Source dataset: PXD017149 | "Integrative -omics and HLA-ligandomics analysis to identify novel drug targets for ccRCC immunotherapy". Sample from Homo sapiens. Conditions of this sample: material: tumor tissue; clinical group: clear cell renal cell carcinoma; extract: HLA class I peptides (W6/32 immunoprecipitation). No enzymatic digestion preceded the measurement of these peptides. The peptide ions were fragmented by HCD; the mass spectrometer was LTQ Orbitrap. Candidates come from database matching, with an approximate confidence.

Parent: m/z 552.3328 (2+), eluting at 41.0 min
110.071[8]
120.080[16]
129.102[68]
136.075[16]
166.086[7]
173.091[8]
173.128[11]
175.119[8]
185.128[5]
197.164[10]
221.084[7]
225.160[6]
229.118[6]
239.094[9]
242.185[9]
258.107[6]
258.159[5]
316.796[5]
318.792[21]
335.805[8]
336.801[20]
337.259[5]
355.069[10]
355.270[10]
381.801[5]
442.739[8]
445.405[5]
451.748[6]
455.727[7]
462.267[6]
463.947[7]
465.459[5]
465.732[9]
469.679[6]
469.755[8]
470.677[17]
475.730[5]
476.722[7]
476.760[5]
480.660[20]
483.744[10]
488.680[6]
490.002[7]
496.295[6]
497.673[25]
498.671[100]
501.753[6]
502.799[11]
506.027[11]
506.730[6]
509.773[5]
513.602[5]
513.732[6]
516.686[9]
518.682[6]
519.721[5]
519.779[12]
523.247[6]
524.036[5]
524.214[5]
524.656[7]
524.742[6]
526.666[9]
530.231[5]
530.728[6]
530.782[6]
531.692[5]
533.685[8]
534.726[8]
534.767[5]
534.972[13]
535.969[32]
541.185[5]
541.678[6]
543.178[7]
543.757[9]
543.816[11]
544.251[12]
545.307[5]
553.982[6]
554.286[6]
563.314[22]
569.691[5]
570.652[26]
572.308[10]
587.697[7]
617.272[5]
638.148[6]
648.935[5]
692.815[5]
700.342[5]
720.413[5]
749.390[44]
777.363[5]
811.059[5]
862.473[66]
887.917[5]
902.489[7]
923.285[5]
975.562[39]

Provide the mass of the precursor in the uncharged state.
(m/z − 1.00728) × 2 = 1102.651 Da.

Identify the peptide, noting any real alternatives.
KLLWTTSRV
Reliability: confident, 99%

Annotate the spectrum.
462.267 → y4
563.314 → y5
749.390 → y6
862.473 → y7
975.562 → y8
242.185 → b2
355.270 → b3
545.307 → y5-H2O
225.160 → b2-NH3
337.259 → b3-H2O
543.816 → precursor-NH3^2

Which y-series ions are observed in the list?
y4, y5, y6, y7 and y8.

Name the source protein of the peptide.
Junction plakoglobin (JUP, P14923), residues 326 to 334 (other genes whose proteins hold it: 1).